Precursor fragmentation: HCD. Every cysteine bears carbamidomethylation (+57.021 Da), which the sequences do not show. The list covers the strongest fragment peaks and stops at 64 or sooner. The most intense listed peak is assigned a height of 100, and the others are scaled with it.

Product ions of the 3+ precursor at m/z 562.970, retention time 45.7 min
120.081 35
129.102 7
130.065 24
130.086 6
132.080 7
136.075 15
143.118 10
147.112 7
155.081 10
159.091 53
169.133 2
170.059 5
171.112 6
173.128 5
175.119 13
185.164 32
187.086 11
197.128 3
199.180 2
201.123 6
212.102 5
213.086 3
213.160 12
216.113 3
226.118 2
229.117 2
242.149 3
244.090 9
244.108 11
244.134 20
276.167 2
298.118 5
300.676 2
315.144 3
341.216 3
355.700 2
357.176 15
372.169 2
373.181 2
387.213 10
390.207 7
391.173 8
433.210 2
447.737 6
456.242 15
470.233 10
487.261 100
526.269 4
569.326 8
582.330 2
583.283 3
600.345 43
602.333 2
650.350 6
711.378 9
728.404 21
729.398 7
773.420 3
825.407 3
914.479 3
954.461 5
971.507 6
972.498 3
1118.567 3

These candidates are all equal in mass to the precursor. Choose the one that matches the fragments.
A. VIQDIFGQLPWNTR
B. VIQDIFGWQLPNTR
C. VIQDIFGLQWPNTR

The peptide is VIQDIFGWQLPNTR (B). b and y ions matched to peaks: 11 for A, 16 for B and 13 for C.

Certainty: high
Peaks accounted for:
* 175.119 = y1 +R
* 276.167 = y2 +T
* 390.207 = y3 +N
* 487.261 = y4 +P
* 244.134 = y4²⁺
* 600.345 = y5 +L
* 300.676 = y5²⁺
* 728.404 = y6 +Q
* 914.479 = y7 +W
* 971.507 = y8 +G
* 1118.567 = y9 +F
* 213.160 = b2 +VI
* 341.216 = b3 +Q
* 456.242 = b4 +D
* 569.326 = b5 +I
* 773.420 = b7 +FG
* 373.181 = y3-NH3
* 470.233 = y4-NH3
* 582.330 = y5-H2O
* 711.378 = y6-NH3
* 355.700 = y6-H2O²⁺
* 954.461 = y8-NH3
* 185.164 = a2
* 201.123 = internal DI-CO
* 212.102 = internal PN
* 216.113 = internal GW-CO
* 229.117 = internal DI
* 242.149 = internal IQ
* 244.090 = internal QD
* 244.108 = internal GW
* 315.144 = internal WQ
* 357.176 = internal IQD
* 372.169 = internal GWQ
* 391.173 = internal FGW
* 433.210 = internal DIFG
* 120.081 = Imm-F
* 159.091 = Imm-W